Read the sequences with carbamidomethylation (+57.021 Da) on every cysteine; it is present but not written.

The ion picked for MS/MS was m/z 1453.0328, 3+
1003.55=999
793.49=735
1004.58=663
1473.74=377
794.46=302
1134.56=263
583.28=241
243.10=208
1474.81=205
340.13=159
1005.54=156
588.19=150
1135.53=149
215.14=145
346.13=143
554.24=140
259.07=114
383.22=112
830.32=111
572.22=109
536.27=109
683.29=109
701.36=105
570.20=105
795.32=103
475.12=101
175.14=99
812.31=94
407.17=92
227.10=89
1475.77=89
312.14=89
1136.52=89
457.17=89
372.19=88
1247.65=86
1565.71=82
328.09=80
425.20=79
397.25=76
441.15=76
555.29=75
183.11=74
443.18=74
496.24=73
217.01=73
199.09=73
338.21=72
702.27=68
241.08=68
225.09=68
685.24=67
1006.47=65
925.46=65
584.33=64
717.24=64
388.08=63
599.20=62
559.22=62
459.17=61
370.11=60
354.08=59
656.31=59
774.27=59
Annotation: 175.14 (y1), 312.14 (y2), 383.22 (y3), 496.24 (y4), 583.28 (y5), 793.49 (y7), 397.25 (y7^2+), 1003.55 (y9), 1134.56 (y10), 1247.65 (y11), 1473.74 (y13), 1565.71 (y29^2+), 243.10 (b2), 443.18 (b4), 572.22 (b5), 701.36 (b6), 830.32 (b7), 225.09 (b2-H2O), 338.21 (b3-H2O), 425.20 (b4-H2O), 554.24 (b5-H2O), 683.29 (b6-H2O), 812.31 (b7-H2O), 925.46 (b8-H2O), 215.14 (a2), 328.09 (a3), 584.33 (y5 M+1), 794.46 (y7 M+1), 1004.58 (y9 M+1), 1135.53 (y10 M+1), 1474.81 (y13 M+1)
Peptide matches:
1. ELLSEEELDAVGAGDQGLMFGFACNETPELMPLPISLAHR - fairly confident
Modified residues: only the fixed ones
Calculated monoisotopic mass: 4356.0752 Da
Intensity explained: 68%
Bond coverage: 16 of 39
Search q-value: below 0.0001
Source protein: S-adenosylmethionine synthase (metK, Q10VU5)
Organism: Trichodesmium erythraeum
Neutral mass: 4356.077 Da
Order not shown by the fragments: E1-L2, L3-S4, L8-V11, G12-T27, P28-E29, P32-L33, P34-I35

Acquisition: The sample derives from Trichodesmium erythraeum IMS101. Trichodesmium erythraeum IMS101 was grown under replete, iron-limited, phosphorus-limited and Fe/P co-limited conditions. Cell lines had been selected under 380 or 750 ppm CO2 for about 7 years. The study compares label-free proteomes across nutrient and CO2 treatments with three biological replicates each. Sample details: strain: IMS101. Digestion of the proteins employed trypsin. These spectra were measured on Orbitrap Fusion. Fragment m/z values are accurate only to about 0.5.